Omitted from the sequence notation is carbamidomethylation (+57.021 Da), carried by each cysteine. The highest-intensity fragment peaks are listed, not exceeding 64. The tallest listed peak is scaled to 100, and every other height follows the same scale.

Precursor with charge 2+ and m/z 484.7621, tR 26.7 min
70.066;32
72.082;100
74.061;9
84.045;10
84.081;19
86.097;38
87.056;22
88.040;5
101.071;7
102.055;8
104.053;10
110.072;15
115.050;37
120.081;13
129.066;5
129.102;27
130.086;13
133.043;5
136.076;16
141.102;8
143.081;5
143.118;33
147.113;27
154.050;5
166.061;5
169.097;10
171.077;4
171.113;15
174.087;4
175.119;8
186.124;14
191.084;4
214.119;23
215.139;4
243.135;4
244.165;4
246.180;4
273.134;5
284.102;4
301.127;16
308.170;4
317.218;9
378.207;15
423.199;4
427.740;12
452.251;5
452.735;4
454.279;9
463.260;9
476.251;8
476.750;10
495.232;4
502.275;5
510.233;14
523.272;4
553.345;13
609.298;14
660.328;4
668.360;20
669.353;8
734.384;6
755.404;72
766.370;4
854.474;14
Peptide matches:
1. (carb)-AVSDVHAVK [0.99]
Modified residues: carbamylation on the N-terminus
Molecular formula: C41H69N13O14
Precursor error: +1.0 ppm
Source protein: Zinc finger protein 652 (ZNF652, Q9Y2D9)
Position in protein: 86-94
Organism: Homo sapiens
Residues whose order the peaks leave open: S3-D4
Annotation:
72.082 V immonium
84.081 K-NH3 immonium
87.056 a1
88.040 D immonium
110.072 H immonium
115.050 b1
129.102 y1-H2O
130.086 y1-NH3
143.118 int. AV-CO
147.113 y1
171.113 int. AV
186.124 a2
214.119 b2
246.180 y2
308.170 int. VHA
317.218 y3
378.207 y7^2
423.199 int. DVHA
427.740 y8^2
454.279 y4
476.251 precursor-NH3^2
553.345 y5
755.404 y7
854.474 y8

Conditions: The specimen is from Homo sapiens. The sample: strain: U2OS; treatment: hydroxyurea; time: 2 h; extract: His10-SUMO-2 conjugate purification (denaturing). The proteins had been digested by trypsin. Fragmentation was done with HCD.